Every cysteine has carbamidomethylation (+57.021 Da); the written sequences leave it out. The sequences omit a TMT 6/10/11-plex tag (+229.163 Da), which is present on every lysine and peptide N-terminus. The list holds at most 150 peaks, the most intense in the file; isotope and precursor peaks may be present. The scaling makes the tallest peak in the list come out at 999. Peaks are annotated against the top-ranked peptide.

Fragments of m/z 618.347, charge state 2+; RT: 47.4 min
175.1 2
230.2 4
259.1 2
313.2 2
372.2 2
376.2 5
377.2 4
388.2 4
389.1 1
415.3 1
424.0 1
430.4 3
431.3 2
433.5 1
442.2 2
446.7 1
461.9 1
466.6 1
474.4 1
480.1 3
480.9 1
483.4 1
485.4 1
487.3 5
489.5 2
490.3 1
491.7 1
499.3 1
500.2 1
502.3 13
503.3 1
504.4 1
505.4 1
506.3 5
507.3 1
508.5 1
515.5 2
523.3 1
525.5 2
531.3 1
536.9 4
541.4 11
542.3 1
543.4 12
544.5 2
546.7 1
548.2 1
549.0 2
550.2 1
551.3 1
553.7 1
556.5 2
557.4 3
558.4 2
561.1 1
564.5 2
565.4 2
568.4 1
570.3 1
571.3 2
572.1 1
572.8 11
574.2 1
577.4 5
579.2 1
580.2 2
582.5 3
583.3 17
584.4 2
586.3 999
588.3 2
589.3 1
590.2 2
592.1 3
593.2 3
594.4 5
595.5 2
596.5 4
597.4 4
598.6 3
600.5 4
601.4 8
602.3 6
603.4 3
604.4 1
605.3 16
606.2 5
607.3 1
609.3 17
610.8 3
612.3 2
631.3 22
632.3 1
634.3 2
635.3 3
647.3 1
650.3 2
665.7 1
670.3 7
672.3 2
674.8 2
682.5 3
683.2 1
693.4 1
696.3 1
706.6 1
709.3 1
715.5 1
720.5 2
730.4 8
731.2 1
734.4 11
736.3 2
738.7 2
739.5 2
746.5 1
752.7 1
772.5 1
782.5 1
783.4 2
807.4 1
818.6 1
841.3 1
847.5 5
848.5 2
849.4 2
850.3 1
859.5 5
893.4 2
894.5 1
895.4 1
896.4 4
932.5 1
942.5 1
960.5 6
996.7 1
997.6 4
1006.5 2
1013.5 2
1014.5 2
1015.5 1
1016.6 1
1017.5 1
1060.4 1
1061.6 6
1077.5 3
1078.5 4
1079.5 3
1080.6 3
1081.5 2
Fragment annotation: 631.3 -> y5, 632.3 -> y5 13C
Likeliest peptide: M(ox)EVELITR
P(correct): 90%
Other possibilities: nothing close
Calculated monoisotopic mass: 1234.6794 Da | Explained intensity: 2% | Bond coverage: 1 of 7 | Protein match: Negative elongation factor B (NELFB, Q8WX92) | Precursor neutral mass: 1234.679 Da | Stretches of unproven order: M1-V3, E4-R8

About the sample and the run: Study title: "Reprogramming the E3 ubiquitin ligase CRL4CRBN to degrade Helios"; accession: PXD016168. The sample derives from Homo sapiens. Digestion protease: trypsin. Mass spectrometer: Orbitrap Fusion Lumos. Fragmentation method: CID. Fragments were measured at unit resolution, so match them within 0.5 m/z.